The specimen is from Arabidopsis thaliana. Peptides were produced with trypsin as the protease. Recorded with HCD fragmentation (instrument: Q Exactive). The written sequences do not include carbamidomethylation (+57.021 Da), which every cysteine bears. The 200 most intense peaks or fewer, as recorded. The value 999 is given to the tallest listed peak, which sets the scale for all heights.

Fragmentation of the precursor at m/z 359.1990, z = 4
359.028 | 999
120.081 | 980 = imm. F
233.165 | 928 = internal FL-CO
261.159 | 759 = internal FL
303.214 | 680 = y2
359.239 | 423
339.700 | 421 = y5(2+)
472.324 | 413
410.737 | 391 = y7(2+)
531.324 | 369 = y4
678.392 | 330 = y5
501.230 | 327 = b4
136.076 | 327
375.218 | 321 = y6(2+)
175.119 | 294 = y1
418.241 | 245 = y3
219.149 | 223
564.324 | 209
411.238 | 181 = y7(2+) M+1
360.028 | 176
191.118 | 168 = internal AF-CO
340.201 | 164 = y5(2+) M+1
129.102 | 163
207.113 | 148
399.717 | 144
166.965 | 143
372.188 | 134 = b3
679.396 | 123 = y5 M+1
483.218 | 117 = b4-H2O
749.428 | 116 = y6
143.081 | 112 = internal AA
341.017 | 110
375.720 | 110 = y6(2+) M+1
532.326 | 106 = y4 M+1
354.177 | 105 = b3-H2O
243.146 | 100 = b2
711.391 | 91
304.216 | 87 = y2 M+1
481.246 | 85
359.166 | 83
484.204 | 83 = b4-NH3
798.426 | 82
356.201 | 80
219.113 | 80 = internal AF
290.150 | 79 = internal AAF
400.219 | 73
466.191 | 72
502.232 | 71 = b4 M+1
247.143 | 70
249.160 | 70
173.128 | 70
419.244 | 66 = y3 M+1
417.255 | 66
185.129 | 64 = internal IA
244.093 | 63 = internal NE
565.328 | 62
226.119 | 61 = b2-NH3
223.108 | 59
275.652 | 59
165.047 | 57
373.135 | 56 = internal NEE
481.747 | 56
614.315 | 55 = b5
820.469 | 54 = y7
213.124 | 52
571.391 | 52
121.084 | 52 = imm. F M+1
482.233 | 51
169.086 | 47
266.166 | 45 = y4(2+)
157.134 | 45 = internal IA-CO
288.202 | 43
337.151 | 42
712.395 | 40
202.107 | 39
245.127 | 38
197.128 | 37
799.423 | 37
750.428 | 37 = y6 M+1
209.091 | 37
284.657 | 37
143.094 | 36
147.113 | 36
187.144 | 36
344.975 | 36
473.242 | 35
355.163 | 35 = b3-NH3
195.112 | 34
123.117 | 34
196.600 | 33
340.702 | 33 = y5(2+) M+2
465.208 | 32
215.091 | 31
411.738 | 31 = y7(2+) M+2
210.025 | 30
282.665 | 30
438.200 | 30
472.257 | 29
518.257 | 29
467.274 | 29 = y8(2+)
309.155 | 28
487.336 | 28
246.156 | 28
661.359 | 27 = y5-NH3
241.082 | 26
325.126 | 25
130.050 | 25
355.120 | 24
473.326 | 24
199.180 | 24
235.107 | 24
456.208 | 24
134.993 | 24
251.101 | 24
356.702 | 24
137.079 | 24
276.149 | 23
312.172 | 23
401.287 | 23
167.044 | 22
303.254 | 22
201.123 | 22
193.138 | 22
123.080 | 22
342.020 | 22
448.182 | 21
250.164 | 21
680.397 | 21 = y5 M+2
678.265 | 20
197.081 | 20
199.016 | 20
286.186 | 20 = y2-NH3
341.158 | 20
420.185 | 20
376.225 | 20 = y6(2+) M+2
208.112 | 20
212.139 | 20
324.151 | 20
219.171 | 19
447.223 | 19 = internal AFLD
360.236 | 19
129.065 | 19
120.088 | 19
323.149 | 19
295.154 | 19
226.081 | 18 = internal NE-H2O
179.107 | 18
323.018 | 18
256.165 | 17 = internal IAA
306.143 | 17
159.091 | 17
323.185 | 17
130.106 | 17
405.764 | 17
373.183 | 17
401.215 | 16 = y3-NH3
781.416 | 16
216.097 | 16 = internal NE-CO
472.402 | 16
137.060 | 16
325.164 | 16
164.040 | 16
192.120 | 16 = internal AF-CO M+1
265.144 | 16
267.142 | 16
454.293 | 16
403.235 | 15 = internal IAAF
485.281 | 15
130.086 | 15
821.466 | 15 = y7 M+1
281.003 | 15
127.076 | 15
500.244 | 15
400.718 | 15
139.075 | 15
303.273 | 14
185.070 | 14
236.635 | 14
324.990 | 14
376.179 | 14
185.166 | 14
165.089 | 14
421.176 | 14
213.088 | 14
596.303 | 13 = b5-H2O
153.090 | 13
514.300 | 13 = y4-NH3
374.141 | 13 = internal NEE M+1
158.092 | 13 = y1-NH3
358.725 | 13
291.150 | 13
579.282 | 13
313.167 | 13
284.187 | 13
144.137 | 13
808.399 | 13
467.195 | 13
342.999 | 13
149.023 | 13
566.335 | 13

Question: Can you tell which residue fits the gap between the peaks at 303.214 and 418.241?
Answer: Delta = 115.027; match: aspartate (D) (residue mass 115.027).

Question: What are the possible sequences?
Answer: KNEEIAAFLDKR, 99%

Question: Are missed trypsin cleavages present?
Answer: missed=2; after K1 and K11.

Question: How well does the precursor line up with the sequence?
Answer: Taking 359.1991 as the calculated m/z, the error equals -0.4 ppm.

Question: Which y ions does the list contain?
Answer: y1, y2, y3, y4, y5, y6, y7 and y8.

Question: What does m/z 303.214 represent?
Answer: The peak at m/z 303.214 is assigned to y2, which represents the last 2 residues (KR), charge 1+.